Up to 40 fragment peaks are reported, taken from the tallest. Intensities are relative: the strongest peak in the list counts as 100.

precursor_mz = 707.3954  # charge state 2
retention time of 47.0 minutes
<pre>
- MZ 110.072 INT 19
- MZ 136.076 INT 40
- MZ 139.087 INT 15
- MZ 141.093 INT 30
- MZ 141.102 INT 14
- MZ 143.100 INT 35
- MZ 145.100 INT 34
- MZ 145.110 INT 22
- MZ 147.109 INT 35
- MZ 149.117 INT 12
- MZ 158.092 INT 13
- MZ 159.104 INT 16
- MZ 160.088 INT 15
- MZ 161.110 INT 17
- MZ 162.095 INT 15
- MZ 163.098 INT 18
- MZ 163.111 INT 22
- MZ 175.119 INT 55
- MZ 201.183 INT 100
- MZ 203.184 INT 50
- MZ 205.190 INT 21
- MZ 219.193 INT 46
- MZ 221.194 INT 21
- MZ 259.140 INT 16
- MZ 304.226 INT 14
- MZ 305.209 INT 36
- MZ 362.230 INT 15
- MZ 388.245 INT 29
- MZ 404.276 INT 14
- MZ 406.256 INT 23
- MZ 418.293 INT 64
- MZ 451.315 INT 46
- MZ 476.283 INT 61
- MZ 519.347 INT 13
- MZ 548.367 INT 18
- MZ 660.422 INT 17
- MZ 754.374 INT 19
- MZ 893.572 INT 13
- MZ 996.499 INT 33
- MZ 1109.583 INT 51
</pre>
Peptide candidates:
1. [iTRAQ8plex]-LLEYDTVTR (prob. 0.98)
PTMs: an iTRAQ 8-plex tag on the N-terminus
Formula: C56[13C]7H104N15[15N]O20
Explained intensity: 28%
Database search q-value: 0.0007
Organism: Homo sapiens
Measured neutral mass: 1412.776 Da
Ion assignments:
y1 175.119
y4 476.283
y6 754.374
y8 996.499
b1 418.293
b3 660.422
y1-NH3 158.092
y2-NH3 259.140
Imm-Y 136.076

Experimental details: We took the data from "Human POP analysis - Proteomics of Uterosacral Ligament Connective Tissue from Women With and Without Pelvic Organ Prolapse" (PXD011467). The sample material stems from Homo sapiens. Proteolysis was carried out with trypsin. Spectra were acquired on Q Exactive.